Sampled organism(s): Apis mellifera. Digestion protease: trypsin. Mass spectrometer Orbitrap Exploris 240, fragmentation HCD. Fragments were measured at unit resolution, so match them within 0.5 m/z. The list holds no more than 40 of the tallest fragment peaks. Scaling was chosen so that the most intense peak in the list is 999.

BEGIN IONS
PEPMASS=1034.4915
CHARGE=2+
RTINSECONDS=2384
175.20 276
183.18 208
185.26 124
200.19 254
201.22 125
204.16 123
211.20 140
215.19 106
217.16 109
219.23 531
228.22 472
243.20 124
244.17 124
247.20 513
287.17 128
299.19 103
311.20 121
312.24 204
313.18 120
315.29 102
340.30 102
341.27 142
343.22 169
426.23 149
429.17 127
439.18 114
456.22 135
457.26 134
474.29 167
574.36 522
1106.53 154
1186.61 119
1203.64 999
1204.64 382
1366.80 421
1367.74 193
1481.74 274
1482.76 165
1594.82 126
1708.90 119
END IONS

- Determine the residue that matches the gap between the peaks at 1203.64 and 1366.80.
  Measured gap 163.16 versus residue mass 163.06: a match to tyrosine (Y).

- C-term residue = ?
  Arginine (R).

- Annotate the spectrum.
  175.20 → y_1 +R
312.24 → y_2 +H
574.36 → y_4 +YV
1106.53 → y_9
1203.64 → y_10 +P
1366.80 → y_11 +Y
1481.74 → y_12 +D
1594.82 → y_13 +L
1708.90 → y_14 +N
247.20 → b_2 +FV
474.29 → b_4 +IN
1186.61 → y_10-NH3
343.22 → b_3-NH3
456.22 → b_4-H2O
219.23 → a_2
1204.64 → y_10 M+1
1367.74 → y_11 M+1
1482.76 → y_12 M+1

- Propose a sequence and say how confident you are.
  FVINLDYPSNSEDYVHR
Posterior probability: 99%

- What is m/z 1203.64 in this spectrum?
  The signal at m/z 1203.64 corresponds to y_10, namely the last 10 residues (PSNSEDYVHR), charge 1+.

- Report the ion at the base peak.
  The annotation at m/z 1203.64 is y_10, which stands for the last 10 residues (PSNSEDYVHR), charge 1+.

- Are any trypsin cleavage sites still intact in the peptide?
  Missed cleavages: none.